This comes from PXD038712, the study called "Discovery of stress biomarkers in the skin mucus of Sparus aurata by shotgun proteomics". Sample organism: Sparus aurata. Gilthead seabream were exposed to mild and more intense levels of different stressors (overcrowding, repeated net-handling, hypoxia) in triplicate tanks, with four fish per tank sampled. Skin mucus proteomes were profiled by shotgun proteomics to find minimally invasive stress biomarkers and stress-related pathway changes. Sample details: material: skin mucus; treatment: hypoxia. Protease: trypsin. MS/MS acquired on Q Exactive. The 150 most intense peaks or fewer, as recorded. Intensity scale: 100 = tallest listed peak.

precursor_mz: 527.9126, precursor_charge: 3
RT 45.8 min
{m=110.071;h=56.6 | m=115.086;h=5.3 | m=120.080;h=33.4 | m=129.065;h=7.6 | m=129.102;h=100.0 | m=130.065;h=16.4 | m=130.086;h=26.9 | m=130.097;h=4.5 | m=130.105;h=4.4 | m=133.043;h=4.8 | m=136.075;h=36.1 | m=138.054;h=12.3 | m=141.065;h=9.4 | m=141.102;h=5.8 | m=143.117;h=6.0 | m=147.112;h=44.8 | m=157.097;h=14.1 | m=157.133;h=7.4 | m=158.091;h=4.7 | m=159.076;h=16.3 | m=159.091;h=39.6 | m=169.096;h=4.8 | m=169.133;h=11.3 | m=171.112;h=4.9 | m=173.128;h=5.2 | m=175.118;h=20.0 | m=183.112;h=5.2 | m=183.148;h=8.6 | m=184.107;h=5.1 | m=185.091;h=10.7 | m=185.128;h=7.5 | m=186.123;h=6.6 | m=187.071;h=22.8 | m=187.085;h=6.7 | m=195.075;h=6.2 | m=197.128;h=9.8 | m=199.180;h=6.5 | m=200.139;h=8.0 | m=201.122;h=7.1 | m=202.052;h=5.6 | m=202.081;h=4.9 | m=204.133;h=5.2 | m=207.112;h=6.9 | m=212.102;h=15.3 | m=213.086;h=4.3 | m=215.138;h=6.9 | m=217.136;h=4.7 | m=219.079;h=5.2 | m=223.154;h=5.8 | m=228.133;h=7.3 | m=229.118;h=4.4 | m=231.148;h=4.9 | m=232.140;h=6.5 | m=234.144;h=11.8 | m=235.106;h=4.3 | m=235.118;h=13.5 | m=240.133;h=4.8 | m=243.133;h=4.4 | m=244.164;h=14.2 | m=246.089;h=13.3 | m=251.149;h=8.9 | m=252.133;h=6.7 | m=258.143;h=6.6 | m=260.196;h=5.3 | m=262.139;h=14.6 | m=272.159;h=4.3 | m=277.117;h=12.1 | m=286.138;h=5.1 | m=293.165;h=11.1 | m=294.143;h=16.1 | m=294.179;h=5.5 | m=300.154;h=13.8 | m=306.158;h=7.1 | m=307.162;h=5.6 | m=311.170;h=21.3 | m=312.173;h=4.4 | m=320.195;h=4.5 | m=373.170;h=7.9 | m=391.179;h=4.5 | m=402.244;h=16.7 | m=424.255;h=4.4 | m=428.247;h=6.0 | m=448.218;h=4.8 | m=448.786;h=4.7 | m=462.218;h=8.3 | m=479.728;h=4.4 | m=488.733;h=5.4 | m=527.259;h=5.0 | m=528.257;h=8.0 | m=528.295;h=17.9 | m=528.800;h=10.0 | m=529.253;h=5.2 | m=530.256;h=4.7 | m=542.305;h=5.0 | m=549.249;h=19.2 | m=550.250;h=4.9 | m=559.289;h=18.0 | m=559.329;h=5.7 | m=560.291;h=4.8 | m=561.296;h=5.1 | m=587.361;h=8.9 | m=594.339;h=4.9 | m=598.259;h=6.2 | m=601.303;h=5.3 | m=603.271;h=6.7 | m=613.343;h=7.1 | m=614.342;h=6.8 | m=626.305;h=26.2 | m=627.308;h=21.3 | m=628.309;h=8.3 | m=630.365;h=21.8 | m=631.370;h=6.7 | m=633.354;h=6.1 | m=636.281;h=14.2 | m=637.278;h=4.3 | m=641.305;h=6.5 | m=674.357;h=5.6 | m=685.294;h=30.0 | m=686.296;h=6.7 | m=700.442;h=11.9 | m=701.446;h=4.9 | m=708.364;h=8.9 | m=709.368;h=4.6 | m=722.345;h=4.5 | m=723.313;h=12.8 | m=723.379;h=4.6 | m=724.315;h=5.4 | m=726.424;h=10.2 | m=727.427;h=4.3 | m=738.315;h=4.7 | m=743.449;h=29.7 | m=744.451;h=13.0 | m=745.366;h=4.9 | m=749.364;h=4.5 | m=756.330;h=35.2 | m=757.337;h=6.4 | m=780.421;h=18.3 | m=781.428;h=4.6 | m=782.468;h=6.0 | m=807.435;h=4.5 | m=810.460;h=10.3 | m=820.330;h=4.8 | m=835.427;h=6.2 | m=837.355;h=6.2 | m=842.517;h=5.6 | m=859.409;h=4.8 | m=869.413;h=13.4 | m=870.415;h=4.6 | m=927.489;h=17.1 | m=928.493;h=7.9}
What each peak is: 147.112 -> y(1)+ +K, 262.139 -> y(2)+ +D, 391.179 -> y(3)+ +E, 462.218 -> y(4)+ +A, 549.249 -> y(5)+ +S, 636.281 -> y(6)+ +S, 723.313 -> y(7)+ +S, 837.355 -> y(8)+ +N, 428.247 -> b(4)+, 559.289 -> b(5)+ +M, 745.366 -> b(6)+ +W, 859.409 -> b(7)+ +N, 129.102 -> y(1)-H2O+, 130.086 -> y(1)-NH3+, 373.170 -> y(3)-H2O+, 820.330 -> y(8)-NH3+, 141.102 -> b(3)-H2O++, 159.091 -> imm(W), 550.250 -> y(5)+ M+1, 560.291 -> b(5)+ M+1, 724.315 -> y(7)+ M+1
Matches:
1) KLGEMWNSSSAEDK | 0.99
Molecular formula: C66H104N18O25S; Error: +1.2 ppm; Bond coverage: 10 of 13; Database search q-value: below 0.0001; From protein: High mobility group box 1b (hmgb1b, A0A671Y0Q5); Organism: Sparus aurata; Observed mass: 1580.716 Da; Order not shown by the fragments: K1-E4